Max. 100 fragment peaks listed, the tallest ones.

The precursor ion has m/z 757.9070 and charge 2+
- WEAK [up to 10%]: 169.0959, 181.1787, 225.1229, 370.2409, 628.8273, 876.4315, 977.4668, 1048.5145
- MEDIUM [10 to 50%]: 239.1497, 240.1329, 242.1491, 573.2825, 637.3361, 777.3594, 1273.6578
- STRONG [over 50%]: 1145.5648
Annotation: y7 at 777.3594 | y8 +V at 876.4315 | y9 +T at 977.4668 | y10 +A at 1048.5145 | y11 +P at 1145.5648 | y11++ at 573.2825 | y12 +K at 1273.6578 | y12++ at 637.3361 | b2 +IQ at 242.1491 | b3 +K at 370.2409 | y12-NH3++ at 628.8273 | b2-NH3 at 225.1229 | internal-PA at 169.0959
Call: IQKPATVGGPYNNR
Confidence in the match: 90%
Alternatives: -
Monoisotopic mass: 1513.8001 Da
Mass error: -0.4 ppm
Explained intensity: 89%
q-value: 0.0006
Stretches of unproven order: I1-Q2, G8-R14

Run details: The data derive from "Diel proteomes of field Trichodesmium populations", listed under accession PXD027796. Sample details: organism: Trichodesmium; material: colonies of mixed morphology; setting: open ocean surface, subtropical Atlantic; extract: SDS protein extract, tryptic digest. The protease used was trypsin. Acquisition was done on Q Exactive HF.